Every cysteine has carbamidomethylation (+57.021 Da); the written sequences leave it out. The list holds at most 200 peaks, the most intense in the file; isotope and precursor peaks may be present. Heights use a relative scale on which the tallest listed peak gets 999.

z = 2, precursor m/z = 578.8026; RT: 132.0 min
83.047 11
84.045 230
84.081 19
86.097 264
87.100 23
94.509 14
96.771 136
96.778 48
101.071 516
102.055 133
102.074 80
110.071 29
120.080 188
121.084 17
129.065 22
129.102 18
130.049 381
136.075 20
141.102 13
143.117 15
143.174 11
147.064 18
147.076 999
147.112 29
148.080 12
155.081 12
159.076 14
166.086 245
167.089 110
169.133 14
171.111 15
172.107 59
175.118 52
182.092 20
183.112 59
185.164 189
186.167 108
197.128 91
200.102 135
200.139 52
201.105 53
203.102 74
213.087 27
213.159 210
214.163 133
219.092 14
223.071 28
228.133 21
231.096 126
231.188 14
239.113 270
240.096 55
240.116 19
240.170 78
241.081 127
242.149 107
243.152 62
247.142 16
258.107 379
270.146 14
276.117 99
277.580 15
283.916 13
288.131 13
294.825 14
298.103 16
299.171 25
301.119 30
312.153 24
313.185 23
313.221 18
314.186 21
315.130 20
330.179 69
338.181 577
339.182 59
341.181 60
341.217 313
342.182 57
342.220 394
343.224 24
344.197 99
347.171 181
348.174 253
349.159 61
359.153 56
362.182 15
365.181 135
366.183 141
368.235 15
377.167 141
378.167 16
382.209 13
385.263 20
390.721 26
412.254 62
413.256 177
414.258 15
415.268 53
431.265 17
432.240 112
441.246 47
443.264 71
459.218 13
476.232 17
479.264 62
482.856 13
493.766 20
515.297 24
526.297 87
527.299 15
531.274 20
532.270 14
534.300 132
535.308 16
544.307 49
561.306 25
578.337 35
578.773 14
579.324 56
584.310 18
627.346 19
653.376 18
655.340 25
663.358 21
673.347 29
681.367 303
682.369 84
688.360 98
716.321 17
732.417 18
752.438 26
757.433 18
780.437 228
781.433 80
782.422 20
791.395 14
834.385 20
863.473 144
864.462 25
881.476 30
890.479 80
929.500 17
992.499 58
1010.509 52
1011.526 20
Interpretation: THVPVFVTEQ (99%)
Modified residues: none; Chemical formula: C53H81N13O16; Bonds covered: 7 of 9; Specificity: one end was not made by the enzyme; Order taken from the database: T1-H2, P4-V5
Assignments: immonium E-H2O = 84.045, immonium Q = 101.071, immonium E = 102.055, immonium Q M+1 = 102.074, immonium H = 110.071, immonium F = 120.080, immonium F M+1 = 121.084, y1-H2O = 129.065, y1-NH3 = 130.049, y1 = 147.076, y1 M+1 = 148.080, b2 = 239.113, b2 M+1 = 240.116, y2-H2O = 258.107, y2 = 276.117, b3 = 338.181, b3 M+1 = 339.182, int. PVF = 344.197, y3-H2O = 359.153, y3 = 377.167, y3 M+1 = 378.167, b7 2+ = 390.721, b8-H2O 2+ = 432.240, b8 2+ = 441.246, int. VPVF = 443.264, y4 = 476.232, b5 = 534.300, b5 M+1 = 535.308, int. PVFVT = 544.307, a6 = 653.376, b6-H2O = 663.358, b6 = 681.367, b6 M+1 = 682.369, a7 = 752.438, b7 = 780.437, b7 M+1 = 781.433, b8-H2O = 863.473, b8 = 881.476

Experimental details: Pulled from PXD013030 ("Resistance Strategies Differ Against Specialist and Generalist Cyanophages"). Sample conditions: organism: Synechococcus; treatment: cyanophage infection. The protease used was trypsin. The spectra come from Q Exactive, and fragmentation was by HCD.